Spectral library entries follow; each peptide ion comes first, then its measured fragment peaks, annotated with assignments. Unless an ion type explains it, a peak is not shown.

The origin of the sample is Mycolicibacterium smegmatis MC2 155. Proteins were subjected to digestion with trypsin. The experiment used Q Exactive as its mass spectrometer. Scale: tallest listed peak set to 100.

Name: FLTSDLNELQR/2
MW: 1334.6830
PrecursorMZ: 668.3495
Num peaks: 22
101.072 5 immonium Q
102.055 5 immonium E
112.087 5 immonium R-NH3
120.081 100 immonium F
158.093 5 y1-NH3
175.119 33 y1
197.129 5 internal LT-H2O
215.139 6 internal LT
233.165 51 a2
244.093 5 internal NE
261.160 16 b2
286.104 4 internal TSD-H2O
286.151 6 y2-NH3
303.178 6 y2
304.116 5 internal TSD
416.262 8 y3
545.305 5 y4
659.347 15 y5
772.432 21 y6
887.458 12 y7
974.491 17 y8
1075.540 32 y9
Probability: 99%

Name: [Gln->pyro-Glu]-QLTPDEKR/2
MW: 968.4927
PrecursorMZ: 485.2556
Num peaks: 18
70.066 13 immonium P
74.061 11 immonium T
84.045 7 a1
84.081 6 immonium K-NH3
86.097 100 immonium L/I
101.072 7 immonium Q
102.055 3 immonium E
112.087 2 immonium R-NH3
158.092 4 y1-NH3
175.119 16 y1
197.129 3 a2
303.214 3 y2
322.672 9 y5²⁺
326.174 2 b3
432.256 3 y3
547.284 4 y4
644.336 8 y5
745.383 5 y6
Probability: 99%